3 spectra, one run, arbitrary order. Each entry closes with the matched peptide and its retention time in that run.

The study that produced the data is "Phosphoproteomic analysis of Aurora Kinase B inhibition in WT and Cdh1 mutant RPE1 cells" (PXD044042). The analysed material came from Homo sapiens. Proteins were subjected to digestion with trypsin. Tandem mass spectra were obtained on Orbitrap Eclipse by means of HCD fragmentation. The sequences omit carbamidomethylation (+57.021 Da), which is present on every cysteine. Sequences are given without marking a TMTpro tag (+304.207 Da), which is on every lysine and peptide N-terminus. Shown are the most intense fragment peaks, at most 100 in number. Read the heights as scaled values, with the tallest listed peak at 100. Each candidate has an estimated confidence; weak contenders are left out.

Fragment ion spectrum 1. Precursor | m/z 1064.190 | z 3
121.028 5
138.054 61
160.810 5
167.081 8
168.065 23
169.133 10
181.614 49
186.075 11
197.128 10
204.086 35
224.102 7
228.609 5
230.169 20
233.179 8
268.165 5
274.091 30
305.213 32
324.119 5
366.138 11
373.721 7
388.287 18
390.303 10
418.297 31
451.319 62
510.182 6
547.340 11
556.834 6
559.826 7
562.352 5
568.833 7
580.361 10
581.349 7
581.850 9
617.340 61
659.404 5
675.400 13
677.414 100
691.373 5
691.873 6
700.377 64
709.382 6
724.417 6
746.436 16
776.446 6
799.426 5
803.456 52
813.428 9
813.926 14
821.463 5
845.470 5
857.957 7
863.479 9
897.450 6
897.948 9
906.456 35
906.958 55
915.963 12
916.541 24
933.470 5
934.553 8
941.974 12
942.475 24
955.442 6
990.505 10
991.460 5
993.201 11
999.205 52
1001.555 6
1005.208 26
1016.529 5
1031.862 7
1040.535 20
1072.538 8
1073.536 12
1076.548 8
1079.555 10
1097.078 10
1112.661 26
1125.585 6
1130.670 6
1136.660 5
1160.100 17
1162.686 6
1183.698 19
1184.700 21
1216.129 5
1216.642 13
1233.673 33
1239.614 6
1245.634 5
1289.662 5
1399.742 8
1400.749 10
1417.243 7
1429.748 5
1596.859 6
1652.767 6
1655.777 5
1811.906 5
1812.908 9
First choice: LEQTSVRDPS(ph)PEADAPVLGS(ph)PEK [very strong]
Fragment annotation: 169.13 -> int(PV-CO), 197.13 -> int(PV), 268.17 -> int(APV), 305.21 -> whole tag, 373.72 -> y4-H3PO4++, 390.30 -> a1, 418.30 -> b1, 451.32 -> y1, 547.34 -> b2, 556.83 -> y8-H3PO4++, 559.83 -> b7++, 562.35 -> y2-H2O, 580.36 -> y2, 617.34 -> b8++, 659.40 -> y3-H2O, 675.40 -> b3, 677.41 -> y3, 700.38 -> b10-H3PO4++, 746.44 -> y4-H3PO4, 776.45 -> b4, 803.46 -> y5-H3PO4, 813.43 -> b12-H3PO4++, 813.93 -> b12-H3PO4++ isotope, 845.47 -> b5-H2O, 863.48 -> b5, 906.46 -> b14-H3PO4++, 906.96 -> b14-H3PO4++ isotope, 916.54 -> y6-H3PO4, 941.97 -> b15-H3PO4++, 942.48 -> b15-H3PO4++ isotope, 955.44 -> b14++, 990.51 -> b16-H3PO4++, 1112.66 -> y8-H3PO4, 1183.70 -> y9-H3PO4, 1184.70 -> y9-H3PO4 isotope, 1216.64 -> b8-NH3, 1233.67 -> b8, 1399.74 -> b10-H3PO4, 1400.75 -> b10-H3PO4 isotope, 1811.91 -> b14-H3PO4, 1812.91 -> b14-H3PO4 isotope
Retention time: 62.2 min

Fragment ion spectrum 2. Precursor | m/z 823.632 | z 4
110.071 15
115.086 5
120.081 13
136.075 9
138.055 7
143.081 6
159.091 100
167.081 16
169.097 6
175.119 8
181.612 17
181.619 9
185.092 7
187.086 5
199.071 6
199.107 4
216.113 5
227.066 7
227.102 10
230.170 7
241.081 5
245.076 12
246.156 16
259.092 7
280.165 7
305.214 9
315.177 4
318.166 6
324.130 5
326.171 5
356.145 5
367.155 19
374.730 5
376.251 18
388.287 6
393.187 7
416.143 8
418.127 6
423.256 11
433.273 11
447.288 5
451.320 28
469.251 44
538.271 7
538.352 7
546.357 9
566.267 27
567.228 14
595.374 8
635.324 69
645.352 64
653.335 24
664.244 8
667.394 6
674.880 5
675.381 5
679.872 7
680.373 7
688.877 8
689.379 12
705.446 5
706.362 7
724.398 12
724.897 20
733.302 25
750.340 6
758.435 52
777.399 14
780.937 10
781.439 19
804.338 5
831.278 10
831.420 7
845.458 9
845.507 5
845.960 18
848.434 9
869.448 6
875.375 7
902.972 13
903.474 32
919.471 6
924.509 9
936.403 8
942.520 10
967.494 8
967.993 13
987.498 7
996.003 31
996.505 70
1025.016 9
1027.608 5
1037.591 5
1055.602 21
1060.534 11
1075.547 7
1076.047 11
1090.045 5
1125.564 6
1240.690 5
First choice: AGPDLPSLPSHALEDEGWAAAAPS(ph)PGS(ph)AR [very strong]
Fragment annotation: 110.07 -> imm(H), 115.09 -> int(AA-CO), 143.08 -> int(AA), 159.09 -> imm(W), 167.08 -> int(PS-H2O), 169.10 -> int(AP), 175.12 -> y1, 185.09 -> int(PS), 227.07 -> int(ED-H2O), 245.08 -> int(ED), 246.16 -> y2, 305.21 -> whole tag, 315.18 -> y3-H3PO4, 326.17 -> int(PDL), 367.16 -> y7-H3PO4++, 376.25 -> b1, 393.19 -> int(PSHA), 416.14 -> y7++, 433.27 -> b2, 469.25 -> y5-H3PO4, 567.23 -> y5, 645.35 -> b4, 679.87 -> b11-H2O++, 680.37 -> b11-H2O++ isotope, 688.88 -> b11++, 689.38 -> b11++ isotope, 724.40 -> b12++, 724.90 -> b12++ isotope, 733.30 -> y7-H3PO4, 758.44 -> b5, 780.94 -> b13++, 781.44 -> b13++ isotope, 804.34 -> y8-H3PO4, 831.28 -> y7, 845.46 -> b14++, 845.96 -> b14++ isotope, 875.38 -> y9-H3PO4, 902.97 -> b15++, 924.51 -> b7-H2O, 942.52 -> b7, 967.49 -> b16++, 967.99 -> b16++ isotope, 996.00 -> b17++, 996.51 -> b17++ isotope, 1027.61 -> a8, 1037.59 -> b8-H2O, 1055.60 -> b8
Retention time: 92.9 min

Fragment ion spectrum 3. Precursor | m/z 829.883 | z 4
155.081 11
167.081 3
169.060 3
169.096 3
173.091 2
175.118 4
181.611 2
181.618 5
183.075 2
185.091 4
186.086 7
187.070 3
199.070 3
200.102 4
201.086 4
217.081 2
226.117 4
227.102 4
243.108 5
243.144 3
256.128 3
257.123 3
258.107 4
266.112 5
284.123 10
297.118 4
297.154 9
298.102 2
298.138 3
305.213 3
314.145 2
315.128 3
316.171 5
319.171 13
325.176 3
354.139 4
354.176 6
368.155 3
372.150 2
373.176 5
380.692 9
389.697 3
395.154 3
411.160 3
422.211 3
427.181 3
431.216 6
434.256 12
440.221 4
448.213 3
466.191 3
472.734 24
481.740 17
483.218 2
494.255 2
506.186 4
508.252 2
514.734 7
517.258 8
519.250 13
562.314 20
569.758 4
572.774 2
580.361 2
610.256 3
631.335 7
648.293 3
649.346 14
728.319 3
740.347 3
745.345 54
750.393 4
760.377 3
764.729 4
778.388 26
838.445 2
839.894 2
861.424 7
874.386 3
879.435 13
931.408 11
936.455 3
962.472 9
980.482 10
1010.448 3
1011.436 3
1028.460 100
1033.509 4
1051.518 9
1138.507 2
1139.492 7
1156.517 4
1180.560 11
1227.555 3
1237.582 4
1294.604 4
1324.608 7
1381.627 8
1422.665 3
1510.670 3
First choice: EQSETTAEGGQGQAQEGPAQPGEPEAEGSR [very strong]
Fragment annotation: 155.08 -> int(GP), 169.06 -> int(EG-H2O), 169.10 -> int(PA), 173.09 -> int(TA), 175.12 -> y1, 183.08 -> int(AE-H2O), 186.09 -> int(GQ), 187.07 -> int(EG), 199.07 -> int(SE-H2O), 200.10 -> int(QA), 201.09 -> int(AE), 217.08 -> int(SE), 226.12 -> int(QP), 227.10 -> int(EP), 243.11 -> int(GGQ), 257.12 -> int(GQA), 258.11 -> int(QE), 266.11 -> int(EGP-H2O), 284.12 -> int(EGP), 297.12 -> int(QEG-H2O), 297.15 -> int(PAQ), 298.14 -> int(PEA), 305.21 -> whole tag, 314.15 -> int(QGQ), 315.13 -> int(QEG), 319.17 -> y3, 354.18 -> int(GPAQ), 372.15 -> int(EGGQ), 373.18 -> y7++, 427.18 -> int(EPEA), 434.26 -> b1, 448.21 -> y4, 514.73 -> y10++, 519.25 -> y5, 562.31 -> b2, 569.76 -> y11-H2O++, 631.34 -> b3-H2O, 648.29 -> y6, 649.35 -> b3, 728.32 -> y7-NH3, 745.35 -> y7, 750.39 -> a4, 760.38 -> b4-H2O, 778.39 -> b4, 861.42 -> b5-H2O, 874.39 -> y8, 879.44 -> b5, 931.41 -> y9, 962.47 -> b6-H2O, 980.48 -> b6, 1010.45 -> y10-H2O, 1011.44 -> y10-NH3, 1028.46 -> y10, 1033.51 -> b7-H2O, 1051.52 -> b7, 1138.51 -> y11-H2O, 1139.49 -> y11-NH3, 1156.52 -> y11, 1180.56 -> b8, 1227.56 -> y12, 1237.58 -> b9, 1294.60 -> b10, 1324.61 -> y13, 1381.63 -> y14, 1422.67 -> b11, 1510.67 -> y15
Retention time: 9.4 min